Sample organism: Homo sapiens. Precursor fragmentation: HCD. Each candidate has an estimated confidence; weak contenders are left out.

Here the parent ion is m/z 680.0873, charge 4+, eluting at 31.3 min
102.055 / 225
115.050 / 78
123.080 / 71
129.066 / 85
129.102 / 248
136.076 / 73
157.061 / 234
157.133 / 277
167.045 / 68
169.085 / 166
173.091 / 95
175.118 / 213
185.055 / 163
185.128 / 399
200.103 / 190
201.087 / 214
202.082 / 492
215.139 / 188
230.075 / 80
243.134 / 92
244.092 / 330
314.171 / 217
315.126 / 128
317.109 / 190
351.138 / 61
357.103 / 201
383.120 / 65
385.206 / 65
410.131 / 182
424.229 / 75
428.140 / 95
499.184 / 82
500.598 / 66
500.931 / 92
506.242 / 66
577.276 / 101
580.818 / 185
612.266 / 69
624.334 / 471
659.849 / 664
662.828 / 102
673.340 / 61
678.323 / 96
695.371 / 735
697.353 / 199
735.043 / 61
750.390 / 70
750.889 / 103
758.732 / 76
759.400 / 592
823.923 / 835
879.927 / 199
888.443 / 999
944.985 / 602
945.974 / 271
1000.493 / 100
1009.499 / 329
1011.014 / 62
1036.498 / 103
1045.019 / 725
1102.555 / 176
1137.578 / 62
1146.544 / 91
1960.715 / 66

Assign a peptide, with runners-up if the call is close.
SNDGAALAELEEQAASANKPNFRGTR
Match probability: 99%

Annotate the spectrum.
- 175.118: y1
- 424.229: y7^2
- 580.818: y10^2
- 624.334: y11^2
- 659.849: y12^2
- 695.371: y13^2
- 759.400: y14^2
- 823.923: y15^2
- 888.443: y16^2
- 944.985: y17^2
- 1009.499: y18^2
- 673.340: y18^3
- 1045.019: y19^2
- 202.082: b2
- 317.109: b3
- 750.889: y14-NH3^2
- 879.927: y16-NH3^2
- 1000.493: y18-H2O^2
- 185.055: b2-NH3
- 357.103: b4-NH3
- 428.140: b5-NH3
- 612.266: b7-NH3
- 129.066: int. GA
- 157.133: int. AL-CO
- 173.091: int. AE-CO
- 185.128: int. AL
- 200.103: int. QA
- 201.087: int. AE
- 215.139: int. EL-CO
- 230.075: int. ND
- 243.134: int. EL
- 244.092: int. DGA
- 314.171: int. LAE
- 385.206: int. ALAE
- 102.055: Imm-E

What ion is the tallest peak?
m/z 888.443: y16^2, the last 16 residues (EEQAASANKPNFRGTR), charge 2+.

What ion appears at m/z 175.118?
m/z 175.118: y1, the last residue (R), charge 1+.

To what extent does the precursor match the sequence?
A theoretical m/z of 680.0864 puts the error at +1.3 ppm.